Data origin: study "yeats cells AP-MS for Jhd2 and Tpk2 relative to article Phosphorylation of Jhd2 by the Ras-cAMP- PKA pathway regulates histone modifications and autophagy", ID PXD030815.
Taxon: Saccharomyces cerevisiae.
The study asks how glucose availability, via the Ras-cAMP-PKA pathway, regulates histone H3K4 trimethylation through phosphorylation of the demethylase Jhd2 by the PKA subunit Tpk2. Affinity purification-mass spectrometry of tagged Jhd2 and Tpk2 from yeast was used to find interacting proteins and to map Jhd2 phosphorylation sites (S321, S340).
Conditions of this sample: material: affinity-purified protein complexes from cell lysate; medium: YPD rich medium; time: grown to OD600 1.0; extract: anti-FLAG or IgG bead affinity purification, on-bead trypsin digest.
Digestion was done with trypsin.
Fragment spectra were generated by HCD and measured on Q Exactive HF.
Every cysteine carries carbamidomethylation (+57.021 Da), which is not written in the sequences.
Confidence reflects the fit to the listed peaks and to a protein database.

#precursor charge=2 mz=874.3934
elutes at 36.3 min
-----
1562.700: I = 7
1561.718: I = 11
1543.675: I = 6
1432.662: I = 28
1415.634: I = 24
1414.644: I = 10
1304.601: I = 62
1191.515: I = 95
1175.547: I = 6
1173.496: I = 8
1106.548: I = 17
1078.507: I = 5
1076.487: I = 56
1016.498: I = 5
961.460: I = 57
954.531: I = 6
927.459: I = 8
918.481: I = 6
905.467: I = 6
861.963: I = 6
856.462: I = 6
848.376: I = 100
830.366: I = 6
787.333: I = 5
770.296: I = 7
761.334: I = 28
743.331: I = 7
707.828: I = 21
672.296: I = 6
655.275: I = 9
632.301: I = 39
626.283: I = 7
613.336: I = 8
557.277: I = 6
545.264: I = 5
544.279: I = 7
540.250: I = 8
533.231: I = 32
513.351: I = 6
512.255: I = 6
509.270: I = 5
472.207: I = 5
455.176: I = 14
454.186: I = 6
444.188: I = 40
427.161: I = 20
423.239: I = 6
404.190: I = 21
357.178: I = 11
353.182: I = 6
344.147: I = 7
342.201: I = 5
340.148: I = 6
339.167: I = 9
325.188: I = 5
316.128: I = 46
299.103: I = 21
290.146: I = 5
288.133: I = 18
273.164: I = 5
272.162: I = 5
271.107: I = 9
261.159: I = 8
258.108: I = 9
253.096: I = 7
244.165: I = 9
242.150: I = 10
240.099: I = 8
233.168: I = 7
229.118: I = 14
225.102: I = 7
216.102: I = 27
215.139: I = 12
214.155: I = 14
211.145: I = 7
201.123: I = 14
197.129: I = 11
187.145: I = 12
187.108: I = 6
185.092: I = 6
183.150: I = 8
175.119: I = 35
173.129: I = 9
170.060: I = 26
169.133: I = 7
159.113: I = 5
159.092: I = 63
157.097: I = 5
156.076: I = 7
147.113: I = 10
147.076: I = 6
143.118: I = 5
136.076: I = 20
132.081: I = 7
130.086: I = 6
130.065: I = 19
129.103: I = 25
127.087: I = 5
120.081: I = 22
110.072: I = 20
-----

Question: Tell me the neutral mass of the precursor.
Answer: The neutral mass is 1746.772 Da, from (m/z − 1.00728) × 2.

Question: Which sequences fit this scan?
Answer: WEQLDDLSEVENDR
Chance of being right: 0.99
Lower-ranked matches: none

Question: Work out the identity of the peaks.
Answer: y1 at 175.119, y2 at 290.146, y3 at 404.190, y4 at 533.231, y5 at 632.301, y7 at 848.376, y8 at 961.460, y9 at 1076.487, y10 at 1191.515, y11 at 1304.601, y12 at 1432.662, b2 at 316.128, b3 at 444.188, b4 at 557.277, b5 at 672.296, b6 at 787.333, y6-H2O at 743.331, y7-H2O at 830.366, y10-H2O at 1173.496, y12-H2O at 1414.644, y12-NH3 at 1415.634, y12-H2O 2+ at 707.828, y13-H2O at 1543.675, b3-NH3 at 427.161, b4-NH3 at 540.250, b5-NH3 at 655.275, b6-NH3 at 770.296, a2 at 288.133, int. LS-CO at 173.129, int. LS at 201.123, int. QL-CO at 214.155, int. LD at 229.118, int. EQ-H2O at 240.099, int. QL at 242.150, int. EQ at 258.108, int. LDD at 344.147, int. QLD at 357.178, int. QLDD at 472.207, imm W at 159.092

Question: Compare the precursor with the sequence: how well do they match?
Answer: m/z calculated: 874.3921. Resulting error: +1.5 ppm.

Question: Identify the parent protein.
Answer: Isopentenyl-diphosphate delta-isomerase (IDI1, P15496), residues 269 to 282.

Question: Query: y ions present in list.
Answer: y1, y2, y3, y4, y5, y7, y8, y9, y10, y11 and y12.

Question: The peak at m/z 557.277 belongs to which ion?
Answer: The ion b4 gives the peak at m/z 557.277; it corresponds to the first 4 residues (WEQL), charge 1+.